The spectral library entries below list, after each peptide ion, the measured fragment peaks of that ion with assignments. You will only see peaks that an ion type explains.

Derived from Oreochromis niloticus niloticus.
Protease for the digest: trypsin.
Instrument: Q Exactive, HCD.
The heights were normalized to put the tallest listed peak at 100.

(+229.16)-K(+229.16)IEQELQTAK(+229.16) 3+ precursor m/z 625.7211
101.071	10	imm Q
230.170	100	cleaved tag
294.217	8	b1++
376.275	69	y1
415.280	17	b3++
447.312	23	y2
479.310	16	b4++
543.831	48	b5++
548.360	28	y3
587.428	6	b1
600.373	19	b6++
619.717	6	precursor-H2O+++
620.049	12	precursor-NH3+++
664.401	12	b7++
676.419	16	y4
789.504	8	y5
1086.654	6	b5
Probability: 99%